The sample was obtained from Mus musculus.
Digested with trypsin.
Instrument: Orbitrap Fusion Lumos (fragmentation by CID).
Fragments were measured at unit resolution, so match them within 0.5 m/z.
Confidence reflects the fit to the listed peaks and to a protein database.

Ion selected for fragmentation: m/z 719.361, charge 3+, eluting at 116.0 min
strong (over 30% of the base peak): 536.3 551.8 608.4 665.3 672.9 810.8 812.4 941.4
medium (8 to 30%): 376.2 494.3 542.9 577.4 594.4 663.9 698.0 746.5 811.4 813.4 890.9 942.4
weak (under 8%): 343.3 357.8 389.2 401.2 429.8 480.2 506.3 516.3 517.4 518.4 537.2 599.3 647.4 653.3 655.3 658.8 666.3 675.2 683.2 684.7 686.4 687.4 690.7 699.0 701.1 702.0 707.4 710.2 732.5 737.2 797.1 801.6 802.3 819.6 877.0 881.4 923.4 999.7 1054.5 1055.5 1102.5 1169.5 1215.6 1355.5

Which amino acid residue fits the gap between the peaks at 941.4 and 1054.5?
Taking the difference yields 113.1, in agreement with leucine or isoleucine (L/I), residue mass 113.1.

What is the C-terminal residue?
Lysine, written K.

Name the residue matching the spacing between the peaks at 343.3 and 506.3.
Taking the difference yields 163.0, in agreement with tyrosine (Y), residue mass 163.1.

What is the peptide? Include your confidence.
(tmt)-IYAHSGEDIEFEC(cam)K(tmt)
Probability correct: 99%

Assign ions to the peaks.
- y1+ +K(tmt), 376.2
- y2+ +C(cam), 536.3
- y3+ +E, 665.3
- y4+ +F, 812.4
- y5+ +E, 941.4
- y6+ +I, 1054.5
- y7+ +D, 1169.5
- b1+ +(tmt)-I, 343.3
- b2+ +Y, 506.3
- b3+ +A, 577.4
- b5++ +HS, 401.2
- b6++ +G, 429.8
- b7++ +E, 494.3
- b8+ +D, 1102.5
- b8++, 551.8
- b9+ +I, 1215.6
- b9++, 608.4
- b10++ +E, 672.9
- b11++ +F, 746.5
- b12++ +E, 810.8
- b13++ +C(cam), 890.9
- y3-H2O+, 647.4
- y5-H2O+, 923.4
- b8-H2O++, 542.9
- b10-H2O++, 663.9
- a4+, 686.4
- y2+ isotope, 537.2
- y3+ isotope, 666.3
- y4+ isotope, 813.4
- y5+ isotope, 942.4
- y6+ isotope, 1055.5

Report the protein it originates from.
BC026782 protein (Cfhr2, Q8R0I8), residues 469 to 482.

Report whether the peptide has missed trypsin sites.
No.

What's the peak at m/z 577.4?
m/z 577.4 is assigned as b3+, that is, the first 3 residues (IYA), charge 1+.